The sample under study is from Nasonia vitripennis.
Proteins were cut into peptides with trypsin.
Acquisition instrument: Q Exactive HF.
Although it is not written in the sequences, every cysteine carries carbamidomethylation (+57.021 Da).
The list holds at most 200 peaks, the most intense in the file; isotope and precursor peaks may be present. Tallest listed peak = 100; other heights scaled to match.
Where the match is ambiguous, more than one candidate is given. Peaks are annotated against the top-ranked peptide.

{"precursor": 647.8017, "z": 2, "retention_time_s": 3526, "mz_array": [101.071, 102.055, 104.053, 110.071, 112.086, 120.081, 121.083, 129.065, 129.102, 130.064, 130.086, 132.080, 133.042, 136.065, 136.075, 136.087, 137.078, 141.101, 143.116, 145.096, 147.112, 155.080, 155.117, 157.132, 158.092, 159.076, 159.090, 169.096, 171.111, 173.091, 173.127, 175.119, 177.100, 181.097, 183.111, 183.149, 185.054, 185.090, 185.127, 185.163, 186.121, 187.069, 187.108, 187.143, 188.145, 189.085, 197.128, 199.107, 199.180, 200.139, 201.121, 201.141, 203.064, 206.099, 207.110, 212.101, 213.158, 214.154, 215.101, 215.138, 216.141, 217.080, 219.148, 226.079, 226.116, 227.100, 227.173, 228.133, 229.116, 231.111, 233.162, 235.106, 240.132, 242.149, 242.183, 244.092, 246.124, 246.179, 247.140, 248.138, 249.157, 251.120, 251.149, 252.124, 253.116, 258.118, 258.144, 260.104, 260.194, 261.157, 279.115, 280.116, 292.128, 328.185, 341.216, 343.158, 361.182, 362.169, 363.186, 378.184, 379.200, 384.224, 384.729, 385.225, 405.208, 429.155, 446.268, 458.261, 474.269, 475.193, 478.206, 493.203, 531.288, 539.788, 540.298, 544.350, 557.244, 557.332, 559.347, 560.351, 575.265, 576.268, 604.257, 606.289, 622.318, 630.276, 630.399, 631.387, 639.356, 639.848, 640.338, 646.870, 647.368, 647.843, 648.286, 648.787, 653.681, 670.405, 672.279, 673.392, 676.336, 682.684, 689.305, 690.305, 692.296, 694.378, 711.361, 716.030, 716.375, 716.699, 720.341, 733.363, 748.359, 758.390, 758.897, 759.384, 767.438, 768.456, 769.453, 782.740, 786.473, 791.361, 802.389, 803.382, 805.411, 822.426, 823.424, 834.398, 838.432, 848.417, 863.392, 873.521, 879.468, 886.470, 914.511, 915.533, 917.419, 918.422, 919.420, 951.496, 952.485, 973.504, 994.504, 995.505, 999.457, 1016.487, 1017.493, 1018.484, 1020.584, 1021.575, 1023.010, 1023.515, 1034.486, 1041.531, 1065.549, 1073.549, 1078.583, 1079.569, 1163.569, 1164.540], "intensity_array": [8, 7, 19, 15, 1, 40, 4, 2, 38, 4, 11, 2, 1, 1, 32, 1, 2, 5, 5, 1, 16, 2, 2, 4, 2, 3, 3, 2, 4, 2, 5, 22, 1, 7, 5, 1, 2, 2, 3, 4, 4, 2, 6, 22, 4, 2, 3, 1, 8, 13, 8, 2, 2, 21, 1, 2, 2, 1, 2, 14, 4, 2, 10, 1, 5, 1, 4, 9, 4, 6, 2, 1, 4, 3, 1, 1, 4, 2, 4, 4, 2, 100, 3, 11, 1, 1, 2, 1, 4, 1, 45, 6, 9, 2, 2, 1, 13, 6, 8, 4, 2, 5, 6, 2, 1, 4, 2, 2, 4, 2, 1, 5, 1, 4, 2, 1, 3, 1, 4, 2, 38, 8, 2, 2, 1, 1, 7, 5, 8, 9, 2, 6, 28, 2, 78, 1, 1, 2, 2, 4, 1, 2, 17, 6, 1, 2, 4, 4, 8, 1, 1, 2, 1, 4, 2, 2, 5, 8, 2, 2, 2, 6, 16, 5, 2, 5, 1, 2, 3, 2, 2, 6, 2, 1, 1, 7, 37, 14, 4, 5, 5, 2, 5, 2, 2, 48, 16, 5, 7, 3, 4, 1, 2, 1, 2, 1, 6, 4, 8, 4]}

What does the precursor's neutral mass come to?
1293.589 Da, obtained as 2 × (m/z − 1.00728).

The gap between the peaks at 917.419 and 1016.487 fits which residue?
The interval measures 99.068 and matches valine (V), residue mass 99.068.

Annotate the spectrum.
147.112 y1 | 363.186 y3 | 478.206 y4 | 575.265 y5 | 689.305 y6 | 802.389 y7 | 917.419 y8 | 1016.487 y9 | 279.115 b2 | 378.184 b3 | 606.289 b5 | 720.341 b6 | 129.102 y1-H2O | 130.086 y1-NH3 | 258.144 y2-H2O | 672.279 y6-NH3 | 999.457 y9-NH3 | 251.120 a2 | 185.054 internal-DS-H2O | 187.108 internal-VD-CO | 189.085 internal-SE-CO | 200.139 internal-LN-CO | 201.121 internal-DL-CO | 203.064 internal-DS | 212.101 internal-NP | 215.101 internal-VD | 217.080 internal-SE | 228.133 internal-LN | 229.116 internal-DL | 328.185 internal-VDL | 343.158 internal-DLN | 362.169 internal-FVD | 102.055 immonium E | 104.053 immonium M | 120.081 immonium F | 121.083 immonium F M+1 | 201.141 internal-LN-CO M+1 | 252.124 a2 M+1 | 280.116 b2 M+1 | 576.268 y5 M+1 | 690.305 y6 M+1 | 918.422 y8 M+1 | 919.420 y8 M+2 | 1017.493 y9 M+1

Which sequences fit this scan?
{"MFVDLNPDSEK": "firm, 99%"}

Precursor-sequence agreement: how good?
A theoretical m/z of 647.8028 puts the error at -1.7 ppm.